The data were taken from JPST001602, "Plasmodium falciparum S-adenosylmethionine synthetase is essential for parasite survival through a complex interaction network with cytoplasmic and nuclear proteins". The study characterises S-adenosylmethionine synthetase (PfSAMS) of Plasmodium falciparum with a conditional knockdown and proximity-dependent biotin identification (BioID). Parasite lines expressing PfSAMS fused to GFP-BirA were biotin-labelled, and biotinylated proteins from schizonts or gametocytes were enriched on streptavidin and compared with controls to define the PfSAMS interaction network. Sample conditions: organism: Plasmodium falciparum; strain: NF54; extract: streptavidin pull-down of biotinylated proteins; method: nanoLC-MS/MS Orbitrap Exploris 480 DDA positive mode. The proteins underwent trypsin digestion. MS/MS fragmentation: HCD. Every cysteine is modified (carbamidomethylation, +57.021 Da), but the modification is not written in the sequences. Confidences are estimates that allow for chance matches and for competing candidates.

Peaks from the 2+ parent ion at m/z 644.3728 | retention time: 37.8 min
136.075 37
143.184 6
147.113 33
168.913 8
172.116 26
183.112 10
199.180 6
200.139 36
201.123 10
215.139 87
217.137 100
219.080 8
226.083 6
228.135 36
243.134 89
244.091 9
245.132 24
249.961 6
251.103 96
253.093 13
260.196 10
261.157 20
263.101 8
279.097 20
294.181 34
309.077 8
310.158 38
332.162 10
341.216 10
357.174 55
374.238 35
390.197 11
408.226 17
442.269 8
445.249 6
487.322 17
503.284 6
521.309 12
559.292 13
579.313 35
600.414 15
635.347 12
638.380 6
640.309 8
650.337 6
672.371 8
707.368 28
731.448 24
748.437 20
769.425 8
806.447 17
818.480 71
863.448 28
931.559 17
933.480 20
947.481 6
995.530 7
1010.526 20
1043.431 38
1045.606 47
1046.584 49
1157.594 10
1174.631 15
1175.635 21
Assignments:
- y(1)+, 147.113
- y(2)+, 260.196
- y(3)+, 374.238
- y(4)+, 487.322
- y(5)+, 600.414
- y(6)+, 731.448
- y(7)+, 818.480
- y(8)+, 931.559
- y(9)+, 1045.606
- y(10)+, 1174.631
- b(2)+, 243.134
- b(3)+, 357.174
- y(10)-NH3++, 579.313
- b(9)-H2O+, 1010.526
- a(2)+, 215.139
- int ISM, 332.162
- int LIN, 341.216
- int ISML, 445.249
- y(10)+ isotope, 1175.635
ID: IENISMLINLK
How sure: 99%
Other candidates: none found
Mods: none | Molecular formula: C57H102N14O17S | Precursor mass error: +3.3 ppm | Intensity explained: 41% | Backbone bonds with an ion: 10 of 10 | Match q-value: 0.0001 | Residues whose order the peaks leave open: none